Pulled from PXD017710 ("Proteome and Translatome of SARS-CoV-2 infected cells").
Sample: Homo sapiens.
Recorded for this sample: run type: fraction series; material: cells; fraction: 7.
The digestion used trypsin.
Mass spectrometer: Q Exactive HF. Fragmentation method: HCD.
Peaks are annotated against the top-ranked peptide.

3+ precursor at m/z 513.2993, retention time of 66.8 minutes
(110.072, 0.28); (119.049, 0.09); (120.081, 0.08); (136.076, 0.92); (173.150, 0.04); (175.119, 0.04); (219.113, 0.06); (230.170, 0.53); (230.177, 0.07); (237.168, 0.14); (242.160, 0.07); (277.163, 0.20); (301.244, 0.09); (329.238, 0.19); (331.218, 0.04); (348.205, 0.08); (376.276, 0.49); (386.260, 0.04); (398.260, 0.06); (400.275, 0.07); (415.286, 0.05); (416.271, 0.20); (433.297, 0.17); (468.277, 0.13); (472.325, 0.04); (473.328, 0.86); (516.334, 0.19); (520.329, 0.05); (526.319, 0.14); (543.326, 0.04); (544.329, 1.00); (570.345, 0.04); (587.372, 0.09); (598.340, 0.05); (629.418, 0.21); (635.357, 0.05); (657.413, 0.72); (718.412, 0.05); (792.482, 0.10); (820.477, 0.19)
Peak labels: {"136.08": "immonium Y", "230.17": "intact tag", "237.17": "y2++", "301.24": "a1", "329.24": "b1", "376.28": "y1", "398.26": "b2-H2O", "416.27": "b2", "473.33": "y2", "516.33": "a3", "526.32": "b3-H2O", "544.33": "b3", "570.35": "y3-NH3", "587.37": "y3", "629.42": "a4", "657.41": "b4", "718.41": "y4", "792.48": "a5", "820.48": "b5"}
Top candidate: [+229.1629]-VSQLYMNPK[+229.1629]
ID confidence: near certain
Modifications: a TMT 6/10/11-plex tag on the N-terminus and a TMT 6/10/11-plex tag on K9; Chemical formula: C64[13C]8H118N14[15N]2O18S; Calculated monoisotopic mass: 1536.8740 Da; Intensity explained: 78%; Cleavages seen: 8 of 8; Source protein: Glycogen phosphorylase, liver form (PYGL, P06737); Protein's organism: Homo sapiens; Neutral mass: 1536.876 Da; Residues the ladder does not order: none